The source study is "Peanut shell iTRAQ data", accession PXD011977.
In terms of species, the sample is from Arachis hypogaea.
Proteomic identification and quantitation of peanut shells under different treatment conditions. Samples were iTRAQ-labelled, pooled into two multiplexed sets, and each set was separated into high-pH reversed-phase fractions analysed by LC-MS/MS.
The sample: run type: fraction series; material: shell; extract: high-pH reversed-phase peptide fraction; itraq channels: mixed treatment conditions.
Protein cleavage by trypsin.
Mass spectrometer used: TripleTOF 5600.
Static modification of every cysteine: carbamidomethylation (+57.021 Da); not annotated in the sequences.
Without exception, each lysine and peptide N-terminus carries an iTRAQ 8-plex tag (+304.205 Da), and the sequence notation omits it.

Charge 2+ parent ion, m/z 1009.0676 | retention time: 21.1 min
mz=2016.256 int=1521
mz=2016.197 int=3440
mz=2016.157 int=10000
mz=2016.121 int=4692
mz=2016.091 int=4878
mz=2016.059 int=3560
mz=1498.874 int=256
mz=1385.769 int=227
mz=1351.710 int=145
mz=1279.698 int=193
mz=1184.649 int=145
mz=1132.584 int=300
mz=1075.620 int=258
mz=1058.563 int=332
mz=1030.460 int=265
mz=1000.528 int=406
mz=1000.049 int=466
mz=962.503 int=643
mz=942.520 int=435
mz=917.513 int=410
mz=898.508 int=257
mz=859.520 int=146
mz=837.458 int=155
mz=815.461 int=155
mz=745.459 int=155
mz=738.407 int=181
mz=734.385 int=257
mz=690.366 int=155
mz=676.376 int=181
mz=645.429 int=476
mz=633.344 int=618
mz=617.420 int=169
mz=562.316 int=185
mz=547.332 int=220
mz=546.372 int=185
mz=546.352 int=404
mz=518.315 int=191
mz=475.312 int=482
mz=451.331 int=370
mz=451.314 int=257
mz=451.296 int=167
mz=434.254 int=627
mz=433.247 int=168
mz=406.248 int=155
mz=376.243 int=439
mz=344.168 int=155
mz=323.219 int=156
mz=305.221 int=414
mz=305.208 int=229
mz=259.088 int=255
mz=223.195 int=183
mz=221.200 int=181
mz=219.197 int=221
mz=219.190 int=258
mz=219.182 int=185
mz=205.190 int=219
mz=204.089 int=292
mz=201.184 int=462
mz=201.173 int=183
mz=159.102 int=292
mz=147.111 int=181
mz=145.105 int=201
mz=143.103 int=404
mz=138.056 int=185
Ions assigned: y1 +K at 451.31; y6 at 942.52; y8 +EI at 1184.65; b1 +E at 434.25; b2 +Q at 562.32; b3 +A at 633.34; b4 +T at 734.39; b6 +VE at 962.50; b9 +IGF at 1279.70; b5-H2O at 815.46; b7-NH3 at 1058.56; precursor-H2O++ at 1000.05; precursor-NH3++ at 1000.53
Best hit: EQATVEIGFASEK
Confidence: 90%
Mods: only the fixed ones | Molecular formula: C75[13C]14H145N21[15N]2O29 | Theoretical neutral mass: 2016.0989 Da | Error: +10.8 ppm | Explained intensity: 11% | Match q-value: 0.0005 | Measured neutral mass: 2016.121 Da